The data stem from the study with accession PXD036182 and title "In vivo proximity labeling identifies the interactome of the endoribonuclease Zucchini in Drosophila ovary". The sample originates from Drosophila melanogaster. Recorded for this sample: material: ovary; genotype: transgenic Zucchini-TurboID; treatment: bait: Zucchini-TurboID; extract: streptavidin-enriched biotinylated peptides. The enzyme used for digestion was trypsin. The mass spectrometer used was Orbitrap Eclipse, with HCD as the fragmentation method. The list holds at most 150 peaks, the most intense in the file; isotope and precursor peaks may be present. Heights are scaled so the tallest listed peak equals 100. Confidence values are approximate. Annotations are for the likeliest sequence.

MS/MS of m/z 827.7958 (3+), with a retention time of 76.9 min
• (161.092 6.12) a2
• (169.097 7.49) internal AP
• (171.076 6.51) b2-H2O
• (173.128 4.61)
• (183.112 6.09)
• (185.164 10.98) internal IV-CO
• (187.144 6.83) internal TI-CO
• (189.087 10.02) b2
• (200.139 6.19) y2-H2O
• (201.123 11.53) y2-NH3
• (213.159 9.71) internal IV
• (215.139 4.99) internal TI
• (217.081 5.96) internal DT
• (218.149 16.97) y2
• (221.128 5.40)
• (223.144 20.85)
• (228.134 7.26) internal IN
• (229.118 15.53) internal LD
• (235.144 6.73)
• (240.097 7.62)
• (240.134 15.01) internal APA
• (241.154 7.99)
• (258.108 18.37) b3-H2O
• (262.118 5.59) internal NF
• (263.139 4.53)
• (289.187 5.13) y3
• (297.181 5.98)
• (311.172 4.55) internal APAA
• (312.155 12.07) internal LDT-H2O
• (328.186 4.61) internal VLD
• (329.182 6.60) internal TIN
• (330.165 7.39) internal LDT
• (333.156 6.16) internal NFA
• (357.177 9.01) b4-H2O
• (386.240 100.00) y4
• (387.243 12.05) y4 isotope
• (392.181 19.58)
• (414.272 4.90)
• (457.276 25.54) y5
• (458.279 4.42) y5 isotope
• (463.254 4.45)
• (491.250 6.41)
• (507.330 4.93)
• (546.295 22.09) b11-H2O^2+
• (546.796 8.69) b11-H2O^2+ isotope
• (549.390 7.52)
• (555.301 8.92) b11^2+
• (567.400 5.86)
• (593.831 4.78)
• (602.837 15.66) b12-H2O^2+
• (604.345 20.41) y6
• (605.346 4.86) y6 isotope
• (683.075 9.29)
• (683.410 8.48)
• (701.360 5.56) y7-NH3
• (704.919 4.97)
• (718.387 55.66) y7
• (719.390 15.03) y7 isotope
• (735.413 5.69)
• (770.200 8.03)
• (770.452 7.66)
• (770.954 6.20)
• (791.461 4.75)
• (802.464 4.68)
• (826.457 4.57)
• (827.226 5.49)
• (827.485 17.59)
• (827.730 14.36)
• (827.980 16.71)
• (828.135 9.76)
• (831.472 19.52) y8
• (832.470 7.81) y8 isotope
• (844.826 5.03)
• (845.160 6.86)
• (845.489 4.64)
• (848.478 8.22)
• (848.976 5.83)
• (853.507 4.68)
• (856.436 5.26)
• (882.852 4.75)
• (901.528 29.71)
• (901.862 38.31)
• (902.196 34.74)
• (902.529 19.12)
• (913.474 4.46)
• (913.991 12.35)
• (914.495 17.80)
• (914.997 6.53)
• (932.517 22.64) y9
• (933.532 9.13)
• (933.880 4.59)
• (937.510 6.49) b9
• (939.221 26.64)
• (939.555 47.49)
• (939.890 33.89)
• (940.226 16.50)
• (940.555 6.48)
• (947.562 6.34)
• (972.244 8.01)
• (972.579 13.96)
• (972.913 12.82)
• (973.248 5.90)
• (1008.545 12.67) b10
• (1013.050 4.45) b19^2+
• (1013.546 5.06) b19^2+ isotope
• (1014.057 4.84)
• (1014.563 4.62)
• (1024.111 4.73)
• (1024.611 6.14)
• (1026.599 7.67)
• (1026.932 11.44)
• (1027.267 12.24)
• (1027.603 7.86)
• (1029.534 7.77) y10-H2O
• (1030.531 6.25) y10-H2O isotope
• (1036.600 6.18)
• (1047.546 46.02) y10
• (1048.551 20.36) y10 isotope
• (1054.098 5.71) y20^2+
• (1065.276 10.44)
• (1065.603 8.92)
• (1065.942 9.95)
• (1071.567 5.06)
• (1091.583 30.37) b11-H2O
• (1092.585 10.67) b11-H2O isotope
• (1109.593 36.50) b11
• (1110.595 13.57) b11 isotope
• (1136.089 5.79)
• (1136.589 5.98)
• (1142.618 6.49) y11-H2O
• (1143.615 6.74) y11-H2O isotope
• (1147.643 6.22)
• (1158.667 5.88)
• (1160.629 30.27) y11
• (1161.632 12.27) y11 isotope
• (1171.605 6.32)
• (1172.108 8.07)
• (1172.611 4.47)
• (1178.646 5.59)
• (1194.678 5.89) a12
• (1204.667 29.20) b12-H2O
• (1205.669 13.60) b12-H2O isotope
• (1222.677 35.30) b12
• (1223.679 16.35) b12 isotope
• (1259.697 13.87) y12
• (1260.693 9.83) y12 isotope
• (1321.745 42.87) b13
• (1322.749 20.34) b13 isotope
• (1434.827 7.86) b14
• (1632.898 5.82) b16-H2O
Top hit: STSVAQLLHATIVLDTINFAPAAK
P(correct): 99%
Not ruled out: none in contention
Mass error: +0.7 ppm
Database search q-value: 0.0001
Species: Drosophila melanogaster
Residues the ladder does not order: S1-T2, S3-V4, A5-H9, A23-K24